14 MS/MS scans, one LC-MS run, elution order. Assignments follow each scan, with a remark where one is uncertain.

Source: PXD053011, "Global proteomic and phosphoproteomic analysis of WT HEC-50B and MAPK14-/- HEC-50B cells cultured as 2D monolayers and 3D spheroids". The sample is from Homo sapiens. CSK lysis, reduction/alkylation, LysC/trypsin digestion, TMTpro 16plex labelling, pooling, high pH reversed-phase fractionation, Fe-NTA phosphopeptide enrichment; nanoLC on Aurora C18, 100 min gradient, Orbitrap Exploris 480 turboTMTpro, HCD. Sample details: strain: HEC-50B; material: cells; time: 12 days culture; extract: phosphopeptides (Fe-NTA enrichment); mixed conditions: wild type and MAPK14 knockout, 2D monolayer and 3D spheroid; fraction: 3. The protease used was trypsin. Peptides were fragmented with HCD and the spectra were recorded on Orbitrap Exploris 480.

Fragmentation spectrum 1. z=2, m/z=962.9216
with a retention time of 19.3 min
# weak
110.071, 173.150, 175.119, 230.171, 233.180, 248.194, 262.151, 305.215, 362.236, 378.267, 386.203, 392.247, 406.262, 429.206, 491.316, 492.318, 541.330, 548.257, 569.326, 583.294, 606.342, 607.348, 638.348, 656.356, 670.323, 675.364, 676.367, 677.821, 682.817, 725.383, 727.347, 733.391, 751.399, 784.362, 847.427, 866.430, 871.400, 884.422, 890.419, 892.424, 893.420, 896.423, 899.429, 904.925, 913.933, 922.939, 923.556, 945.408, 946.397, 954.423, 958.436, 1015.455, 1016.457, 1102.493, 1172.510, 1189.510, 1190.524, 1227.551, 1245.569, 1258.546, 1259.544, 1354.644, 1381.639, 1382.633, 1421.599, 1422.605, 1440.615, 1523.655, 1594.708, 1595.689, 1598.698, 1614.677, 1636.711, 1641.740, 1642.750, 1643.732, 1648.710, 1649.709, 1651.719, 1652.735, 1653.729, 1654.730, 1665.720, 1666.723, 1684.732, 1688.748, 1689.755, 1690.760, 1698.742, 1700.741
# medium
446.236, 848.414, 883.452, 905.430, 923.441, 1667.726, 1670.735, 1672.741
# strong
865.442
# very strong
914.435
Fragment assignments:
110.071  imm(H)
175.119  y1
262.151  y2
305.215  whole tag
378.267  a1
406.262  b1
429.206  y4-NH3
446.236  y4
541.330  a2
569.326  b2
583.294  y5
638.348  b3-H3PO4
670.323  y6
725.383  b4-H3PO4
727.347  y7
784.362  y8
871.400  y9
913.933  precursor-H3PO4++
958.436  y10
1015.455  y11
1016.457  y11 isotope
1102.493  y12
1189.510  y13
1258.546  y14-H3PO4
1259.544  y14-H3PO4 isotope
1381.639  b12-H3PO4
1382.633  b12-H3PO4 isotope
1421.599  y15-H3PO4
1652.735  b15-H3PO4
1653.729  b15-H3PO4 isotope
1654.730  b15-H3PO4 2nd isotope
Best match: (+304.21)-TYS(+79.97)SSGSSGGSHPSSR (confidence 55%) / (+304.21)-TYSS(+79.97)SGSSGGSHPSSR (confidence 45%)
The fragments leave the site open.
From protein: Abl interactor 2 (ABI2, Q9NYB9)

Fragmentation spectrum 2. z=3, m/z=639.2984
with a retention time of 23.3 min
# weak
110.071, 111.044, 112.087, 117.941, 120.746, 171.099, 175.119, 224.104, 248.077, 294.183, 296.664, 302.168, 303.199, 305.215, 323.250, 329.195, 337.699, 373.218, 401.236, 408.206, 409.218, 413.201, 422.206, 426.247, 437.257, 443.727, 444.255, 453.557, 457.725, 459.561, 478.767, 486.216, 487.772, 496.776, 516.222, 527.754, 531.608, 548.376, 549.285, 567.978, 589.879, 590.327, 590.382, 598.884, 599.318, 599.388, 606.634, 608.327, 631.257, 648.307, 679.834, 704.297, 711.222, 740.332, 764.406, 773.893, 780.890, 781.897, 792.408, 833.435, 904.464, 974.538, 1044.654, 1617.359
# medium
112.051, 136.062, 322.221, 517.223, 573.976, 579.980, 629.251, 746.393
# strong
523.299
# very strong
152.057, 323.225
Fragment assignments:
112.087  imm(R-NH3)
175.119  y1
294.183  b3-H3PO4++
296.664  y6-H3PO4++
305.215  whole tag
329.195  y3
337.699  b4-H3PO4++
373.218  b5-H3PO4++
409.218  y4-NH3
413.201  b5-H2O++
422.206  b5++
426.247  y4
444.255  b7-H3PO4++
457.725  b6++
487.772  b8-H3PO4++
523.299  y5
527.754  b8-H2O++
606.634  precursor-H3PO4+++
648.307  b11-H3PO4++
746.393  y8-H3PO4
833.435  y9-H3PO4
904.464  y10-H3PO4
974.538  b8-H3PO4
Best match: (+304.21)-RGS(+79.97)SAAASPGS(+79.97)PPPGR (confidence 85%) / (+304.21)-RGSS(+79.97)AAASPGS(+79.97)PPPGR (confidence 10%)
The fragments leave the site open.
Elemental formula: C67[13C]7H125N23[15N]2O30P2 | From protein: Serine/threonine-protein kinase 32C (STK32C, Q86UX6)

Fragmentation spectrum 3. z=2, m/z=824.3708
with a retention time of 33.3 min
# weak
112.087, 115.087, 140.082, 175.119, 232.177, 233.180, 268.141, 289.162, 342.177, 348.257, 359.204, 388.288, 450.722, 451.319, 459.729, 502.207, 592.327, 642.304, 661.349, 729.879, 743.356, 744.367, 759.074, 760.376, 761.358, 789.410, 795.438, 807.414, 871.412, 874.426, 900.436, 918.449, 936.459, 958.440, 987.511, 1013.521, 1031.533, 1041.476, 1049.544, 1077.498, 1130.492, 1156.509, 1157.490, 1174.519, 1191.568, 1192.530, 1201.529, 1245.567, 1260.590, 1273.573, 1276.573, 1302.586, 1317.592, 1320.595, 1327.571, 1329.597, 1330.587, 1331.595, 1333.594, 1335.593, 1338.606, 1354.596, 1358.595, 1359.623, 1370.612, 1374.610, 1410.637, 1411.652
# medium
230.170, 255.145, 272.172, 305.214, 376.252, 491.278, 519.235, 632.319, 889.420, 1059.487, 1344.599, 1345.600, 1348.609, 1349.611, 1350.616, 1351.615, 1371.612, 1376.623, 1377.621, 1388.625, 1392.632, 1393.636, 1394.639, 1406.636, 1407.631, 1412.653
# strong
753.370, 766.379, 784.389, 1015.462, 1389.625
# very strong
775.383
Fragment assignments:
112.087  imm(R-NH3)
175.119  y1
255.145  y2-NH3
272.172  y2
305.214  whole tag
342.177  y3-NH3
348.257  a1
359.204  y3
376.252  b1
491.278  b2
502.207  y4-NH3
519.235  y4
592.327  b3
632.319  y5
661.349  b4-H3PO4
743.356  y6-H2O
761.358  y6
775.383  precursor-H3PO4++
789.410  b5-H3PO4
871.412  y7-H2O
889.420  y7
918.449  b6-H3PO4
958.440  y8-H3PO4
1031.533  b7-H3PO4
1059.487  y9-H3PO4
1174.519  y10-H3PO4
1191.568  b8-H3PO4
Best match: (+304.21)-ADTS(+79.97)QEIC(+57.02)SPR (confidence 99%)
Elemental formula: C57[13C]7H108N17[15N]2O27PS | From protein: Nuclear pore complex protein Nup98-Nup96 (NUP98, P52948)

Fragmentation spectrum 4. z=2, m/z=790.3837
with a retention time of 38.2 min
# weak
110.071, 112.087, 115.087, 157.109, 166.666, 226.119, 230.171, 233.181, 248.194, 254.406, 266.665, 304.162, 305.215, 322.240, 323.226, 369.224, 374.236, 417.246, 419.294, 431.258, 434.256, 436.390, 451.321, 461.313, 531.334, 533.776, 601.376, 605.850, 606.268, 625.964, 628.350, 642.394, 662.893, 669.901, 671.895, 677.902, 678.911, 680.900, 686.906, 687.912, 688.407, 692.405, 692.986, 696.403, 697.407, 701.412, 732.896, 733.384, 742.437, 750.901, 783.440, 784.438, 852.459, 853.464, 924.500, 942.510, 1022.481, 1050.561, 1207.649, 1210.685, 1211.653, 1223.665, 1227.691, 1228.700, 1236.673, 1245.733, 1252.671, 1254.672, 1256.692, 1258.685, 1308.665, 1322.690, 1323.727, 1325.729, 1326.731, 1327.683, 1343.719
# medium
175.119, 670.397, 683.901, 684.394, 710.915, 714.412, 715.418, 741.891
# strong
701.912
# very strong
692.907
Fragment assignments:
112.087  imm(R-NH3)
157.109  y1-H2O
175.119  y1
304.162  y2
305.215  whole tag
417.246  y3
461.313  b1
601.376  b3-H3PO4
696.403  y6-H2O
714.412  y6
783.440  y7-H3PO4
Best match: (+304.21)-RAS(+79.97)S(+79.97)PSLIER (confidence 60%) / (+304.21)-RAS(+79.97)SPS(+79.97)LIER (confidence 25%)
The fragments leave the site open.
From protein: Uncharacterized protein C1orf226 (C1orf226, A1L170)

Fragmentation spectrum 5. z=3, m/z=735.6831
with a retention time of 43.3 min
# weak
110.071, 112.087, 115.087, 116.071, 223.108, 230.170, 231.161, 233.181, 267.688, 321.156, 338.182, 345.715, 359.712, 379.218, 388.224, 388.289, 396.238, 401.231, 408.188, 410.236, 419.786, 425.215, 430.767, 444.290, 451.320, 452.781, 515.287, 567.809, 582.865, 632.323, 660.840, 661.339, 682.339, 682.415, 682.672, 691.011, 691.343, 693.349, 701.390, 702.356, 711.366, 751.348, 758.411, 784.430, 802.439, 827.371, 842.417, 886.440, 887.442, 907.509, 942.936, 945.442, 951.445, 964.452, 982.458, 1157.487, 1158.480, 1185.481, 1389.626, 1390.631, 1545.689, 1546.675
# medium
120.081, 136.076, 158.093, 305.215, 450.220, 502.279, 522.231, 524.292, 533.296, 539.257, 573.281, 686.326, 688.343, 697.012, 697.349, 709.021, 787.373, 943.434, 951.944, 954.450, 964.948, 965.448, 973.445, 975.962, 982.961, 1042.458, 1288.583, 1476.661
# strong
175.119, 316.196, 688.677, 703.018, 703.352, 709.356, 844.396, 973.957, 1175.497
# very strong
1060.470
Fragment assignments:
112.087  imm(R-NH3)
120.081  imm(F)
136.076  imm(Y)
158.093  y1-NH3
175.119  y1
231.161  b1++
305.215  whole tag
316.196  b3-H3PO4++
321.156  y2-NH3
338.182  y2
359.712  b4-H3PO4++
408.188  y3-NH3
410.236  b5-H3PO4++
425.215  y3
450.220  b5-H2O++
522.231  y4-NH3
524.292  b7-H3PO4++
539.257  y4
567.809  b8-H3PO4++
573.281  b7++
632.323  b9-H3PO4++
660.840  b10-H3PO4++
661.339  b10-H3PO4++ isotope
686.326  y5
703.018  precursor-H3PO4+++
703.352  precursor-H3PO4+++ isotope
711.366  b11-H3PO4++
751.348  b11-H2O++
787.373  y6
827.371  y7-NH3
844.396  y7
973.445  y8
1042.458  y9-H2O
1060.470  y9
1157.487  y10-H2O
1158.480  y10-NH3
1175.497  y10
1288.583  y11
1389.626  y12
1390.631  y12 isotope
1476.661  y13
1545.689  y14-H3PO4
Best match: (+304.21)-RTS(+79.97)STLDSEGTFNSYR (confidence 85%) / (+304.21)-RT(+79.97)SSTLDSEGTFNSYR (confidence 5%)
The fragments leave the site open.
Elemental formula: C83[13C]7H143N24[15N]2O36P | From protein: TBC1 domain family member 5 (TBC1D5, Q92609)

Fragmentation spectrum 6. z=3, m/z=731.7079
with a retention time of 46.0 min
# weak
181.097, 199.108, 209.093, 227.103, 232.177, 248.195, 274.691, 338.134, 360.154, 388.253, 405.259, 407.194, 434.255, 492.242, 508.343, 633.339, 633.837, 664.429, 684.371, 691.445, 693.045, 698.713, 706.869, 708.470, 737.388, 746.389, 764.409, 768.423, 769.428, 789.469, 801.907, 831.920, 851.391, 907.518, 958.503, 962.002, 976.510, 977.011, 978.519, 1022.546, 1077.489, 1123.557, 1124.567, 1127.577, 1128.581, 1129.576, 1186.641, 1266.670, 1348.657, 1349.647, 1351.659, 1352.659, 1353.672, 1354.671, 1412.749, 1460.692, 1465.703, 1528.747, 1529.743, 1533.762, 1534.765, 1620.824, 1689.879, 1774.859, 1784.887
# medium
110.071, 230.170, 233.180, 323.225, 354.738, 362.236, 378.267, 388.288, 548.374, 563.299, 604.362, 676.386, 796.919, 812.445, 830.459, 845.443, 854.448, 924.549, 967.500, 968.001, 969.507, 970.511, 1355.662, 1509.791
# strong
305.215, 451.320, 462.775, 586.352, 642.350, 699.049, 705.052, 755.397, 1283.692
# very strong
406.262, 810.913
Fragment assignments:
199.108  internal PE-CO
209.093  internal PE-H2O
227.103  internal PE
305.215  whole tag
354.738  y3++
360.154  internal PFD
378.267  a1
406.262  b1
451.320  y1
462.775  y5++
586.352  b3-H3PO4
633.339  y8-H2O++
633.837  y8-NH3++
642.350  y8++
691.445  y3-NH3
699.049  precursor-H3PO4+++
706.869  y9++
708.470  y3
746.389  y10-H2O++
755.397  y10++
796.919  y11-H3PO4++
812.445  b5-H3PO4
845.443  y12-H3PO4++
907.518  y5-NH3
924.549  y5
1022.546  y6-NH3
1186.641  y7
1266.670  y8-NH3
1283.692  y8
1509.791  y10
1689.879  y12-H3PO4
Best match: (+304.21)-TPT(+79.97)PEPFDSETRK(+304.21) (confidence 99%)
Elemental formula: C81[13C]14H152N19[15N]4O33P | From protein: Nuclear receptor-binding protein 2 (NRBP2, Q9NSY0)

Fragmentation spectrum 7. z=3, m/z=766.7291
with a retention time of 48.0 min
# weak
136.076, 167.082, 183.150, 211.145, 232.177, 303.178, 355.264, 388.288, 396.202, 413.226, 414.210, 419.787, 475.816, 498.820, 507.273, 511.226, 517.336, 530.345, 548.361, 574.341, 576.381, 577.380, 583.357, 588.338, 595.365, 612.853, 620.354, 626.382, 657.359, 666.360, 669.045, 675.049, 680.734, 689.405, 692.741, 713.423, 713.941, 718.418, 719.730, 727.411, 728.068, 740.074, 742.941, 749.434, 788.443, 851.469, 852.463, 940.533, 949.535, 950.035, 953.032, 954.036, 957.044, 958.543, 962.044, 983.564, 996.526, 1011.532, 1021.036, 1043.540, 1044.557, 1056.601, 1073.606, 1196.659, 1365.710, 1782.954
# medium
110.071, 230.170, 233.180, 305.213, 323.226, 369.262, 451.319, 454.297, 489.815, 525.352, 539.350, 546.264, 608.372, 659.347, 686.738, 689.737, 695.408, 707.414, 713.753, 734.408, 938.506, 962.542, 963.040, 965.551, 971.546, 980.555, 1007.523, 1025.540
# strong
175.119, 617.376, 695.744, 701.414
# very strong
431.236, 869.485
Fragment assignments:
175.119  y1
303.178  y2
305.213  whole tag
369.262  b1++
413.226  y3-H2O
414.210  y3-NH3
419.787  b2++
431.236  y3
454.297  b3-H3PO4++
489.815  b4-H3PO4++
539.350  b5-H3PO4++
546.264  y4
588.338  b5++
659.347  y5
666.360  b7-H3PO4++
851.469  y7-H2O
852.463  y7-NH3
869.485  y7
938.506  y8-H3PO4
1025.540  y9-H3PO4
Best match: (+304.21)-K(+304.21)TS(+79.97)AVSS(+79.97)PLLDQQR (confidence 95%)
Elemental formula: C80[13C]14H164N22[15N]4O35P2 | From protein: Zinc finger CCCH domain-containing protein 13 (ZC3H13, Q5T200)

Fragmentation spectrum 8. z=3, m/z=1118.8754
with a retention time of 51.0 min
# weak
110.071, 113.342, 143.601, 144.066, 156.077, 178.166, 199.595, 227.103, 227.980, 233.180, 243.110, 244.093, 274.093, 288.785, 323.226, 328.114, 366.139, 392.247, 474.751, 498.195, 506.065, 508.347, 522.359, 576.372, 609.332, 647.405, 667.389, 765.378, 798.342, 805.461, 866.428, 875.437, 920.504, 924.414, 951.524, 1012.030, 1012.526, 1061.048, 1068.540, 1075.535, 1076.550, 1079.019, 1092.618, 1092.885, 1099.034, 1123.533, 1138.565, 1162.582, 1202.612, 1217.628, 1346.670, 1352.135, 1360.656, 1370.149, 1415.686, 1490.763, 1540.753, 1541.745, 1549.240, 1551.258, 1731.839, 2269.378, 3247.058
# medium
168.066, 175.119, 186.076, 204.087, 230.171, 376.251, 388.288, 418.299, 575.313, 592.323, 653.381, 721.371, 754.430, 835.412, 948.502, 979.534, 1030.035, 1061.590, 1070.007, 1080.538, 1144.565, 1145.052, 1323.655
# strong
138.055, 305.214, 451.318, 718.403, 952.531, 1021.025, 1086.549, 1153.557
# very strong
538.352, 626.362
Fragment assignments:
305.214  whole tag
376.251  b1
451.318  y1
538.352  y2
592.323  b3
721.371  b4
835.412  b5
920.504  a6
948.502  b6
1061.590  b7
1075.535  b18++
1153.557  b20-H3PO4++
1217.628  b9-H2O
1352.135  b23++
1490.763  b12-H2O
Best match: (+304.21)-ASEENLLSSSSVPSADRDSS(+79.97)PTTNSK(+304.21) (confidence 60%) / (+304.21)-ASEENLLSSSSVPSADRDS(+79.97)SPTTNSK(+304.21) (confidence 10%)
The fragments leave the site open.

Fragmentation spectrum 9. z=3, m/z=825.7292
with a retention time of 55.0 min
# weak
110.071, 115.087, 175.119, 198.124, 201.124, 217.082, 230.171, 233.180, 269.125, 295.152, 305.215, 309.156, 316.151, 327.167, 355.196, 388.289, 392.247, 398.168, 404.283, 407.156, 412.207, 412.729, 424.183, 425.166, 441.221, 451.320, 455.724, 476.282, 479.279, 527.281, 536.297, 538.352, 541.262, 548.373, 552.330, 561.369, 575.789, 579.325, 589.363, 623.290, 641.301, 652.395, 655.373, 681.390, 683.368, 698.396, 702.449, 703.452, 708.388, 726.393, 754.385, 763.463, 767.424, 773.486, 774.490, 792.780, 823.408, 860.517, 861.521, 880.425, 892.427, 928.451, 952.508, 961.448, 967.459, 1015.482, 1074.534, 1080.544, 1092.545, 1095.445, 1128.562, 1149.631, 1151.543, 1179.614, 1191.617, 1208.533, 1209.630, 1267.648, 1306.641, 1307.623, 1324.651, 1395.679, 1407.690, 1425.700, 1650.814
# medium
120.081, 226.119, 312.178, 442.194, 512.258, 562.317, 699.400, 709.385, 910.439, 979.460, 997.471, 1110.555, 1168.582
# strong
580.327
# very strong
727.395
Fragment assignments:
110.071  imm(H)
120.081  imm(F)
175.119  y1
198.124  internal PQ-CO
201.124  internal LS
217.082  internal TD
226.119  internal PQ
295.152  y2-NH3
305.215  whole tag
309.156  internal PQT-H2O
312.178  y2
316.151  internal TDV
327.167  internal PQT
392.247  b1
412.207  y7-H3PO4++
441.221  y3
442.194  internal PQTD
455.724  y8-H3PO4++
479.279  b2
512.258  y4
541.262  internal PQTDV
552.330  a3
562.317  b3-H2O
580.327  b3
623.290  y5-H2O
641.301  y5
699.400  a4
709.385  b4-H2O
727.395  b4
754.385  y6
823.408  y7-H3PO4
910.439  y8-H3PO4
952.508  b6
997.471  y9-H3PO4
1095.445  y9
1110.555  y10-H3PO4
1168.582  b8
1208.533  y10
1209.630  y11-H3PO4
1267.648  b9
1324.651  y12-H3PO4
1425.700  y13-H3PO4
1650.814  y15-H3PO4
Best match: (+304.21)-SSTFPQTDVLSSS(+79.97)LEAEHR (confidence 98%)
Elemental formula: C96[13C]7H165N26[15N]2O40P | From protein: Vasculin (GPBP1, Q86WP2)

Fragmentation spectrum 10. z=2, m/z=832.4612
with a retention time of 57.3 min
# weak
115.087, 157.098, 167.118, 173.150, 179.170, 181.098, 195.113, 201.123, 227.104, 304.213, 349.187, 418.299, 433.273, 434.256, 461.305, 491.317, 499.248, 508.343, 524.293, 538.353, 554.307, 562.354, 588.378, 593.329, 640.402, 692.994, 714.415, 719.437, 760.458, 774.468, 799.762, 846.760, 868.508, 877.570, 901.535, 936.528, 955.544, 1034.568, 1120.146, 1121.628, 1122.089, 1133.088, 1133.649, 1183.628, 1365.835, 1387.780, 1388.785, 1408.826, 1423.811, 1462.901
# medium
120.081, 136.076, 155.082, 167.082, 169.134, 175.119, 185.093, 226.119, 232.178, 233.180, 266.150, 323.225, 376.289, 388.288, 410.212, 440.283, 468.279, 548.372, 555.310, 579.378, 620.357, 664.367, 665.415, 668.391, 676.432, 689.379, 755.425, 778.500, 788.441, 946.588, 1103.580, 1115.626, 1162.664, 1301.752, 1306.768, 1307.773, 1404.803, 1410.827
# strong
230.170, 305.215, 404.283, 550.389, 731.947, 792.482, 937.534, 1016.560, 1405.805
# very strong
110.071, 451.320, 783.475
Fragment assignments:
305.215  whole tag
376.289  a1
404.283  b1
451.320  y1
491.317  b2
550.389  y2
620.357  b3
665.415  y3
689.379  b4-H3PO4
778.500  y4
783.475  precursor-H3PO4++
788.441  b5-H3PO4
877.570  y5
901.535  b6-H3PO4
946.588  y6-H3PO4
1016.560  b7-H3PO4
1115.626  b8-H3PO4
1162.664  y8-H3PO4
Best match: (+304.21)-VSES(+79.97)VIDVK(+304.21) (confidence 99%)
Elemental formula: C58[13C]14H125N12[15N]4O25P | From protein: TATA element modulatory factor (TMF1, P82094)

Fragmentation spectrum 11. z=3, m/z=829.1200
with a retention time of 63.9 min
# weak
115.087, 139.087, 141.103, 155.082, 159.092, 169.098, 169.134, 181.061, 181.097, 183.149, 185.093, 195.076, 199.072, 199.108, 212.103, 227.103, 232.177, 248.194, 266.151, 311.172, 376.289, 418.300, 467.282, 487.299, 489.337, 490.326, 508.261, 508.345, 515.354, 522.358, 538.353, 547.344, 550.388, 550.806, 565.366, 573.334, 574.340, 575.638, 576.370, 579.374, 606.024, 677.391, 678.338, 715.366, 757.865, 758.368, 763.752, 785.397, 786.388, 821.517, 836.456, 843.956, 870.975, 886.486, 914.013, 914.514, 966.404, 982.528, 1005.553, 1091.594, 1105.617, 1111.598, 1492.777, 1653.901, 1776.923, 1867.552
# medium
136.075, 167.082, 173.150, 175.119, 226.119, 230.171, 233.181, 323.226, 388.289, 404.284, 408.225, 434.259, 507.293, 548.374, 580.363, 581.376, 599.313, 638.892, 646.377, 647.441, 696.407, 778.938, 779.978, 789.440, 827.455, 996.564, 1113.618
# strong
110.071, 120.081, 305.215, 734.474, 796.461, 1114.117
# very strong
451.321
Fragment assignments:
120.081  imm(F)
305.215  whole tag
434.259  b1
451.321  y1
490.326  b3++
538.353  b4-NH3++
547.344  b2
550.388  y2
581.376  b5-H3PO4++
638.892  b6-H3PO4++
647.441  y3
696.407  b7-H3PO4++
734.474  y4
796.461  precursor-H3PO4+++
827.455  b9-H3PO4++
870.975  b10-H3PO4++
996.564  y6
1111.598  y7
1653.901  b9-H3PO4
Best match: (+304.21)-EIK(+304.21)LS(+79.97)DDFDSPVK(+304.21) (confidence 99%)
Elemental formula: C90[13C]21H181N18[15N]6O36P | From protein: Remodeling and spacing factor 1 (RSF1, Q96T23)

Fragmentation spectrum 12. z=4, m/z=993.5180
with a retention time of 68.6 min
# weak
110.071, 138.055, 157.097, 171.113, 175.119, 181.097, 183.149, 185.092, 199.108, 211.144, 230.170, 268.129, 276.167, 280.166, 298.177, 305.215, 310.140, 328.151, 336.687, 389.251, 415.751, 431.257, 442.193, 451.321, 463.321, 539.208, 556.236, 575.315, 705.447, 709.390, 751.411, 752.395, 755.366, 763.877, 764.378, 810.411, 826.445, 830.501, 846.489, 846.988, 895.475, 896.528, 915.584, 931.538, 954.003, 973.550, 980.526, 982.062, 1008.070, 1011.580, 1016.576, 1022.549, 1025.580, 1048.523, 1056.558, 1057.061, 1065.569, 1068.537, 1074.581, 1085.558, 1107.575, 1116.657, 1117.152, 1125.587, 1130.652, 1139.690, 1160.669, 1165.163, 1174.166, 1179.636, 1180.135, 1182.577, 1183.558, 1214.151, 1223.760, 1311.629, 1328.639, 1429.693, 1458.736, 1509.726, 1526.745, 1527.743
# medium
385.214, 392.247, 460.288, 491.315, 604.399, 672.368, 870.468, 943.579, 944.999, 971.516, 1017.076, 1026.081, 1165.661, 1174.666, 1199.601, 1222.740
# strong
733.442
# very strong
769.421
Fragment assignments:
157.097  internal SP-CO
171.113  internal VA
175.119  y1
181.097  internal PT-H2O
183.149  internal PL-CO
185.092  internal SP
199.108  internal PT
211.144  internal PL
276.167  y2
280.166  internal SPI-H2O
298.177  internal SPI
305.215  whole tag
310.140  internal PPD
328.151  internal PTE
336.687  y6++
385.214  y7++
389.251  y3
392.247  b1
442.193  internal PTEN
460.288  y4
463.321  a2
491.315  b2
556.236  internal PTENN
575.315  y5
604.399  b3
672.368  y6
705.447  a4
733.442  b4
751.411  y7-H2O
752.395  y7-NH3
755.366  y14-NH3++
763.877  y14++
764.378  y14++ isotope
769.421  y7
830.501  b5
846.489  b13-H3PO4++
870.468  y8
895.475  b13++
915.584  a6
931.538  b15-H3PO4++
943.579  b6
971.516  y9
980.526  b15++
982.062  b16-H3PO4++
1025.580  b17-H3PO4++
1026.081  b17-H3PO4++ isotope
1065.569  b17-H2O++
1068.537  y10-NH3
1085.558  y10
1130.652  b19-H3PO4++
1139.690  b8
1174.166  b20-H3PO4++
1174.666  b20-H3PO4++ isotope
1179.636  b19++
1180.135  b19++ isotope
1182.577  y11-NH3
1199.601  y11
1214.151  b20-H2O++
1222.740  b9-H3PO4
1311.629  y12-NH3
1328.639  y12
1429.693  y13
1509.726  y14-NH3
1526.745  y14
1527.743  y14 isotope
Best match: (+304.21)-SVIEPLPVT(+79.97)PTRDVATSPISPTENNTTPPDALTR (confidence 95%) / (+304.21)-SVIEPLPVTPT(+79.97)RDVATSPISPTENNTTPPDALTR (confidence 5%)
The fragments leave the site open.
Elemental formula: C163[13C]7H282N43[15N]2O61P | From protein: Serine/threonine-protein kinase PAK 1 (PAK1, Q13153)

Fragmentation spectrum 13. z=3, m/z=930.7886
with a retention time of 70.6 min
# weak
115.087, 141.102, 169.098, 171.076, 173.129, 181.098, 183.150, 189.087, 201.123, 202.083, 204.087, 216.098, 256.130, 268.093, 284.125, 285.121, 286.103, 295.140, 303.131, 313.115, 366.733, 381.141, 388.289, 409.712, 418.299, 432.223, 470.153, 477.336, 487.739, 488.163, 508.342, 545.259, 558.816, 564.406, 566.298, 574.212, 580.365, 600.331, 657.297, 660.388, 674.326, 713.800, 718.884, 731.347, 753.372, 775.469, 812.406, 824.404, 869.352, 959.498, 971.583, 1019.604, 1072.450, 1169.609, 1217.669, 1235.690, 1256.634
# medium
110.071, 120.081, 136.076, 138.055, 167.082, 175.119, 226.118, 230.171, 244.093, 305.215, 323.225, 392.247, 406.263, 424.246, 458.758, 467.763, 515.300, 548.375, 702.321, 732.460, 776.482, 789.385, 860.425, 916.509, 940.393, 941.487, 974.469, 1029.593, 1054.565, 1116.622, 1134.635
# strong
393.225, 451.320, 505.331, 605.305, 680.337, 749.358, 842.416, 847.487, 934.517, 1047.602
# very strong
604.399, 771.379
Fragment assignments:
120.081  imm(F)
141.102  internal AP-CO
169.098  internal AP
171.076  internal ST-H2O
173.129  internal SL-CO
175.119  y1
189.087  internal ST
201.123  internal SL
202.083  internal NS
216.098  internal TN
244.093  internal QD
284.125  internal PDA
285.121  internal STN-H2O
303.131  internal STN
305.215  whole tag
392.247  b1
393.225  y3
477.336  a2
505.331  b2
604.399  b3
605.305  y5
674.326  y6-H3PO4
732.460  b4
771.379  y7-H3PO4
842.416  y8-H3PO4
847.487  b5
869.352  y7
916.509  b6-H2O
934.517  b6
940.393  y8
941.487  y9-H3PO4
1019.604  a7
1029.593  b7-H2O
1047.602  b7
1054.565  y10-H3PO4
1116.622  b8-H2O
1134.635  b8
1217.669  b9-H2O
1235.690  b9
1256.634  y12-H3PO4
Best match: (+304.21)-SLVQDSLSTNSSDLVAPS(+79.97)PDAFR (confidence 99%)
Elemental formula: C110[13C]7H190N29[15N]2O45P | From protein: TP53-binding protein 1 (TP53BP1, Q12888)

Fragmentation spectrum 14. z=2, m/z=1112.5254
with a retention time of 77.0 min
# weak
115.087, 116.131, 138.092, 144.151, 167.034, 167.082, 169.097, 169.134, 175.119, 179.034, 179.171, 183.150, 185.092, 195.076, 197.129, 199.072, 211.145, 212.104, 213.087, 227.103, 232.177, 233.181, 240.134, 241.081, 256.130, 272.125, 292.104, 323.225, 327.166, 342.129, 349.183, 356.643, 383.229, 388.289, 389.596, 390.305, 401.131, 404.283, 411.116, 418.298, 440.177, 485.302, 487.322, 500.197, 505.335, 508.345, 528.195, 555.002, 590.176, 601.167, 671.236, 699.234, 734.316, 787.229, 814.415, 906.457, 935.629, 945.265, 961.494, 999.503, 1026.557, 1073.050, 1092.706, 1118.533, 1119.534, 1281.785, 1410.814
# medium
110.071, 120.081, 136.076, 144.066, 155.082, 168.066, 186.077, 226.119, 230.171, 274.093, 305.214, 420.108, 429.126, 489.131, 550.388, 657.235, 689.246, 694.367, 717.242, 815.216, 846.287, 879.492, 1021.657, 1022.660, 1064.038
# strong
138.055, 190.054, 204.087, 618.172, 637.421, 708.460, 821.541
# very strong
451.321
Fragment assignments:
190.054  b1
241.081  b2-CH4SO
305.214  whole tag
420.108  b3
451.321  y1
489.131  b4-H3PO4
550.388  y2
618.172  b5-H3PO4
637.421  y3
708.460  y4
717.242  b6-H3PO4
815.216  b6
821.541  y5
846.287  b7-H3PO4
1021.657  y7
1022.660  y7 isotope
1092.706  y8
Best match: (+42.01)-M(+15.99)DDS(+79.97)EVESTASILASVK(+304.21) (confidence 90%)
Elemental formula: C83[13C]7H152N19[15N]2O39PS | From protein: Catenin delta-1 (CTNND1, O60716)